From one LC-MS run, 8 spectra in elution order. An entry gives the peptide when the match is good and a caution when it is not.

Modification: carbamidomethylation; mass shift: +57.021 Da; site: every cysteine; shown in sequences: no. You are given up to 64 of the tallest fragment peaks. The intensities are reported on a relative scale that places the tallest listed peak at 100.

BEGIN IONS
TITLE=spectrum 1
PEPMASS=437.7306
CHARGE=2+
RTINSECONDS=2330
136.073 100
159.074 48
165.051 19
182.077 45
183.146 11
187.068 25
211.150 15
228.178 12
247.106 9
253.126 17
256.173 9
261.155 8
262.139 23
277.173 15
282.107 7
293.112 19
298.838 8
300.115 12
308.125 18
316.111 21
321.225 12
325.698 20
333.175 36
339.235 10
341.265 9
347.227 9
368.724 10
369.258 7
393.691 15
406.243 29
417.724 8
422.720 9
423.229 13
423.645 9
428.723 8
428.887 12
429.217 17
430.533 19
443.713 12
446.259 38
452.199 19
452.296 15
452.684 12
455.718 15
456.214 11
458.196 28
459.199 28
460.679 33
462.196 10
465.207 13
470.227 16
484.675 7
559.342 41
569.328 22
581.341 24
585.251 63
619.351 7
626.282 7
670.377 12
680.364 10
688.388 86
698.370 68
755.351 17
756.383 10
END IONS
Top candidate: DAEILADK - high, 99%
Elemental formula: C37H63N9O15
Intensity explained: 25%
Bonds covered: 5 of 7
Neutral mass: 873.447 Da
Ion assignments: 159.074 = a2, 262.139 = y2, 316.111 = b3, 333.175 = y3, 428.723 = parent-H2O++, 429.217 = parent-NH3++, 446.259 = y4, 559.342 = y5, 670.377 = y6-H2O, 688.388 = y6

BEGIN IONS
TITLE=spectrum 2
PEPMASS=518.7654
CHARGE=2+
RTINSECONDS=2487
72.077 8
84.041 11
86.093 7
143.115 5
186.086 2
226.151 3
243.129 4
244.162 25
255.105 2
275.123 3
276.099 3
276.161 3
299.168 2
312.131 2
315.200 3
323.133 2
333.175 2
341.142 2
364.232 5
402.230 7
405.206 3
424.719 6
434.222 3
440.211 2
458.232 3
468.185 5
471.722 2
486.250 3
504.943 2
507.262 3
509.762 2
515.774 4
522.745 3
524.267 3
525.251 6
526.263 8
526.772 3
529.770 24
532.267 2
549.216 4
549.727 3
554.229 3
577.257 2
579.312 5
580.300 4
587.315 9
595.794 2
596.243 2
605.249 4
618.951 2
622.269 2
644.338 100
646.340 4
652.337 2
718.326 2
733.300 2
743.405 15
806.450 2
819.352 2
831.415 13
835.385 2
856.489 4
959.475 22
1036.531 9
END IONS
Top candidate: ETQVVFGEK - fairly high, 90%
Elemental formula: C46H73N11O16
Intensity explained: 5%
Bonds covered: 4 of 8
Neutral mass: 1035.516 Da
Ion assignments: 276.161 = y2, 333.175 = y3, 341.142 = b3-H2O, 440.211 = b4-H2O, 458.232 = b4, 509.762 = parent-H2O++, 579.312 = y5, 806.450 = y7

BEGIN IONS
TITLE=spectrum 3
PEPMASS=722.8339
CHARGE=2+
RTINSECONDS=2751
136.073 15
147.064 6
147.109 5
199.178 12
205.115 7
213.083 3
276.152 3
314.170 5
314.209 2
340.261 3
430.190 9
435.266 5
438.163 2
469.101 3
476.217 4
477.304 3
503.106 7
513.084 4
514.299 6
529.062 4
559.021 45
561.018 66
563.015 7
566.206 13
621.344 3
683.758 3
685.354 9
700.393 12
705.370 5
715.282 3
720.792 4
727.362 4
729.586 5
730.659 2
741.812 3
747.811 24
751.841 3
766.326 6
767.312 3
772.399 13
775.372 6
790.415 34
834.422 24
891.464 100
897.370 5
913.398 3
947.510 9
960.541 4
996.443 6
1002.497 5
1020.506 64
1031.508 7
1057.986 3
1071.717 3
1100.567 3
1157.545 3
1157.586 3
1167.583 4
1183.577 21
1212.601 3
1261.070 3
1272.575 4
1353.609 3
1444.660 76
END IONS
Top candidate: ATDEGTFNEAVYK - low, 60%
Neutral mass: 1443.653 Da
Ion assignments: 705.370 = y6-H2O, 1157.545 = y10, 1272.575 = y11, 1444.660 = parent

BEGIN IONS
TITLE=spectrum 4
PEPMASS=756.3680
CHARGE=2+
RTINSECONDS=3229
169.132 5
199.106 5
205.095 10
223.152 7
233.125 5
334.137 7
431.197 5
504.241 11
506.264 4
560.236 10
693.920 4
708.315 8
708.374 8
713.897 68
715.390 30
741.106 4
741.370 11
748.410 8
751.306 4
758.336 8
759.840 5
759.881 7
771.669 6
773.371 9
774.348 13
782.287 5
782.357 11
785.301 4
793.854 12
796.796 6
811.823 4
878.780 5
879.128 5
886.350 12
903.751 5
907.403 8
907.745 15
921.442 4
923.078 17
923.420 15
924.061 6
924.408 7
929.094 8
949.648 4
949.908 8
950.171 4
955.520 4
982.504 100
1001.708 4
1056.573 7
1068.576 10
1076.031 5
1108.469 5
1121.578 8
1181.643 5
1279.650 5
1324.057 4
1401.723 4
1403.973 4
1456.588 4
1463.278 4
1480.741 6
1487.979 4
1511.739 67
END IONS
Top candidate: TMSAPYETIEIEK - low, 60%
Neutral mass: 1510.721 Da
Ion assignments: 504.241 = y8-NH3++, 715.390 = y6-NH3, 1121.578 = y9, 1279.650 = y11, 1511.739 = parent

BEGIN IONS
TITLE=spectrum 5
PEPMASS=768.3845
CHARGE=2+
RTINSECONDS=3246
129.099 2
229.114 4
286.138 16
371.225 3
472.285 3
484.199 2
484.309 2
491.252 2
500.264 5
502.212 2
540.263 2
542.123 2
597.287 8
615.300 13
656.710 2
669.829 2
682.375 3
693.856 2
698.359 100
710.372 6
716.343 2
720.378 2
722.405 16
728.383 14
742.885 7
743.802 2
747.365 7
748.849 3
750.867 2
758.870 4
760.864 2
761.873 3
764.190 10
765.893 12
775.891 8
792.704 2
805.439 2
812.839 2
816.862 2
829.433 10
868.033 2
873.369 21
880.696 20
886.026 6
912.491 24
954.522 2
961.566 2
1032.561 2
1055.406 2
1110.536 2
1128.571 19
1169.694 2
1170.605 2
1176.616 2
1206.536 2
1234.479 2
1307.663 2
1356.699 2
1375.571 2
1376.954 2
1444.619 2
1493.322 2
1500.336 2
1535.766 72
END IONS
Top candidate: VEMGSNLIIDSETK - fairly high, 90%
Elemental formula: C64H110N16O25S
Intensity explained: 17%
Bonds covered: 4 of 13
Neutral mass: 1534.754 Da
Ion assignments: 229.114 = b2, 805.439 = y7, 1032.561 = y9, 1176.616 = y11, 1307.663 = y12, 1535.766 = parent

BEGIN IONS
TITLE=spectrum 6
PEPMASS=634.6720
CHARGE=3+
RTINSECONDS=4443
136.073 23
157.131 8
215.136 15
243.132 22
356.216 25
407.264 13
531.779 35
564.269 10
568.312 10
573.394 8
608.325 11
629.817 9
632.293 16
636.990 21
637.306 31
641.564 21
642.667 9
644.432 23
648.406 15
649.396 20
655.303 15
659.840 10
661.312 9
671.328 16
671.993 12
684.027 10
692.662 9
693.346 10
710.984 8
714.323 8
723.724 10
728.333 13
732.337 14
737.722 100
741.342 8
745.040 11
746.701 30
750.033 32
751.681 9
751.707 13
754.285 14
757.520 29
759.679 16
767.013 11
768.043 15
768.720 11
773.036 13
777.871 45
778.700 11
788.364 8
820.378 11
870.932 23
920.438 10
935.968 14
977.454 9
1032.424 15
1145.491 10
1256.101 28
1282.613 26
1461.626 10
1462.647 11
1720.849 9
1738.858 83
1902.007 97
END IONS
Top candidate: ETADHSMPYIIALTLVK - fairly high, 90%
Elemental formula: C86H140N20O26S
Intensity explained: 16%
Bonds covered: 4 of 16
Neutral mass: 1900.994 Da
Ion assignments: 573.394 = y5, 644.432 = y6, 754.285 = b7-H2O, 757.520 = y7, 1032.424 = b9, 1145.491 = b10, 1902.007 = parent

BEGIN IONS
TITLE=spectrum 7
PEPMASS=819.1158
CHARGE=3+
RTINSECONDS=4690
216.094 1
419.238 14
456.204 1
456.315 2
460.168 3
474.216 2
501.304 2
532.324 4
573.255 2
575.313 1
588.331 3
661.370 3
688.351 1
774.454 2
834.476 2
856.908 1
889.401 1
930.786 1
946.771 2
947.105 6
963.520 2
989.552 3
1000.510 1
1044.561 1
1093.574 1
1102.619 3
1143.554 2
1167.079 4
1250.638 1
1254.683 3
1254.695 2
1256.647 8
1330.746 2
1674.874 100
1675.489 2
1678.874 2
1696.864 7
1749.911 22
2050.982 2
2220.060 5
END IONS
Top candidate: NAILSSLNAGFLPICTGGGGVPVIK - low, 60%
Neutral mass: 2454.326 Da
Ion assignments: 456.315 = y4, 1044.561 = y11, 1254.683 = y13

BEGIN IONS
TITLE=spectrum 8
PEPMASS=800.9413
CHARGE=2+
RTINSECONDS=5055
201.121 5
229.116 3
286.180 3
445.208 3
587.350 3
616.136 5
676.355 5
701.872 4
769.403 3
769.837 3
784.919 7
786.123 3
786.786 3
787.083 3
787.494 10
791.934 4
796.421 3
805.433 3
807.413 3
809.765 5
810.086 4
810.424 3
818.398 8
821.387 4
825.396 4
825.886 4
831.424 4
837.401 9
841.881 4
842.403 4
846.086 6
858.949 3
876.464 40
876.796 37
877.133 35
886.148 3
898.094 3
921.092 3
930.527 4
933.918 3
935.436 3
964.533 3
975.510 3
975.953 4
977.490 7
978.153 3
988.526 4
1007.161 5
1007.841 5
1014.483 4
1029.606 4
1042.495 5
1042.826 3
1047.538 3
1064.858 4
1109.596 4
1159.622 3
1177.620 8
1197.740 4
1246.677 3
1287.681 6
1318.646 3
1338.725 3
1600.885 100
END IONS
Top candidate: LSIEDLETLIEVAR - fairly high, 90%
Elemental formula: C70H121N17O25
Intensity explained: 27%
Bonds covered: 4 of 13
Neutral mass: 1599.868 Da
Ion assignments: 201.121 = b2, 587.350 = y5, 791.934 = parent-H2O++, 930.527 = y8, 1109.596 = b10-H2O, 1287.681 = y11, 1600.885 = parent

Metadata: Material from Cuniculiplasma divulgatum was analysed. Cells bead-beaten in ammonium bicarbonate with protease inhibitors; RapiGest denaturation, DTT/iodoacetamide, overnight trypsin digestion; glycophosphorylase B standard spiked; nanoACQUITY UPLC with SYNAPT G2-Si label-free quantification. Recorded for this sample: strain: S5 (JCM 30642T); material: cells; medium: modified DSMZ medium 88. The sample was digested using trypsin.